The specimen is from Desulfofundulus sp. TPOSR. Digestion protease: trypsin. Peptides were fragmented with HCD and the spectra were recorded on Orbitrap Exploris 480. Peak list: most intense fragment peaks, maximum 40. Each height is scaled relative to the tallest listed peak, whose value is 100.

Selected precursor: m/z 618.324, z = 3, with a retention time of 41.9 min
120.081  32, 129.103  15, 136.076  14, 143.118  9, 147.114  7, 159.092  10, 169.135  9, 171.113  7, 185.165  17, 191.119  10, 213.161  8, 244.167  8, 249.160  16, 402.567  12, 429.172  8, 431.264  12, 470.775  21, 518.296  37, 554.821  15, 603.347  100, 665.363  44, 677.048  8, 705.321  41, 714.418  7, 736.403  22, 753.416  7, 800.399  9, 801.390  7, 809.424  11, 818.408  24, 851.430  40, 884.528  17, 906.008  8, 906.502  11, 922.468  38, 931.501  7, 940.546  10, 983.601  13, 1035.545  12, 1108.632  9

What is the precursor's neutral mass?
1851.950 Da, obtained as 3 × (m/z − 1.00728).

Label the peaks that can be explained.
y1 (147.114); y4 (431.264); y5 (518.296); y6 (665.363); y7 (736.403); y8 (851.430); y9 (922.468); y10 (1035.545); b7 (705.321); b8 (818.408); b9 (931.501); y1-H2O (129.103); b8-H2O (800.399); b8-NH3 (801.390); a2 (249.160); F immonium (120.081); Y immonium (136.076)

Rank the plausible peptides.
LYGAGQDLLADAFSGNIK (firm)